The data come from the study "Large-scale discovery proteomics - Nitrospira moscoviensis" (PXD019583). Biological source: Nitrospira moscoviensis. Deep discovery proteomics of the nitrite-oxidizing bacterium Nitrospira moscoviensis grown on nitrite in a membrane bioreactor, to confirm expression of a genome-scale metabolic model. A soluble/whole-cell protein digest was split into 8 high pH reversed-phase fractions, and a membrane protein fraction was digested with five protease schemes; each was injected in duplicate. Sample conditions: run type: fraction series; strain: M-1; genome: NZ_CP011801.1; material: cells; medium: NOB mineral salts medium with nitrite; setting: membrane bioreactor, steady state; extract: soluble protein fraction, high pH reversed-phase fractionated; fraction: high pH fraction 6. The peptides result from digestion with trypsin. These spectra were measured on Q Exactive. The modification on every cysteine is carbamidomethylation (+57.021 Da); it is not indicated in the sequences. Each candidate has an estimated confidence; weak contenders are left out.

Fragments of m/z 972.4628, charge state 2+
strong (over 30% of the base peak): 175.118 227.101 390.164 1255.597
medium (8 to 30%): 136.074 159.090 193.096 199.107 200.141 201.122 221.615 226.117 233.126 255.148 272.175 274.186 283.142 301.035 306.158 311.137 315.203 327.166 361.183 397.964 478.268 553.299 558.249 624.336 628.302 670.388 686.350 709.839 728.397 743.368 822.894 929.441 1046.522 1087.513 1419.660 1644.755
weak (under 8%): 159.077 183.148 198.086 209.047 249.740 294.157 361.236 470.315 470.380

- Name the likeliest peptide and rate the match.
  - WLPEYPAGTWGPVEADR	0.99

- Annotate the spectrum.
  175.118 -> y1+, 361.183 -> y3+, 686.350 -> y6+, 743.368 -> y7+, 929.441 -> y8+, 1087.513 -> y10+, 1255.597 -> y12+, 628.302 -> y12++, 709.839 -> y13++, 1644.755 -> y15+, 822.894 -> y15++, 272.175 -> a2+, 159.077 -> GT internal, 199.107 -> PE-CO internal, 226.117 -> PAG internal, 227.101 -> PE internal, 327.166 -> PAGT internal, 390.164 -> PEY internal, 136.074 -> immonium Y, 159.090 -> immonium W

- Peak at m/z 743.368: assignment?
  The peak at m/z 743.368 belongs to y7+, i.e. the last 7 residues (GPVEADR), charge 1+.

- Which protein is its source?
  Glucose-6-phosphate 1-dehydrogenase (zwf1, A0A0K2GB65), residues 486 to 502.

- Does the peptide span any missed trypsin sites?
  Missed cleavages: none.